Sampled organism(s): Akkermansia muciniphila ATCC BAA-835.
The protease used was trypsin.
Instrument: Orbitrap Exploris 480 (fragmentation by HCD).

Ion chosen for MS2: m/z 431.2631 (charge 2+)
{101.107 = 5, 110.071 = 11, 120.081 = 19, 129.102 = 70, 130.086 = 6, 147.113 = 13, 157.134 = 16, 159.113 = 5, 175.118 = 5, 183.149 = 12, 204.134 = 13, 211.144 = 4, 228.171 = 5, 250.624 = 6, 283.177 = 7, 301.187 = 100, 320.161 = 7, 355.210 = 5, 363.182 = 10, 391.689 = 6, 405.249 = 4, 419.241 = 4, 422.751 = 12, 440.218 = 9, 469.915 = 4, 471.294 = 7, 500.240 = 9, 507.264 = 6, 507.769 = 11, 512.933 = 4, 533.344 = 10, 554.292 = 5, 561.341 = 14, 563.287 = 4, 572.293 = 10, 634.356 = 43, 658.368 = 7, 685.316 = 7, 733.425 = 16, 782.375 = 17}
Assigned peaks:
147.11 → y1
204.13 → y2
301.19 → y3
471.29 → y5
634.36 → y6
733.43 → y7
228.17 → b2
561.34 → b5
129.10 → y1-H2O
130.09 → y1-NH3
283.18 → y3-H2O
211.14 → b2-NH3
101.11 → a1
533.34 → a5
422.75 → prec-NH3 2+
320.16 → internal-VYG
Plausible peptides: {"KVYGIPGK": "confident"}
Calculated mass: 860.5120 Da
Share of listed intensity explained: 63%
Bond coverage: 6 of 7
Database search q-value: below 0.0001
Protein's organism: Akkermansia muciniphila
Neutral mass: 860.512 Da
Order not fixed by the main ion series: G4-I5
Apparently also in the isolation window: ALEKRPFPPGQHGMR (4+, m/z 430.98): y1 175.12, y3 363.18, y4 500.24, y6 685.32, y7 782.38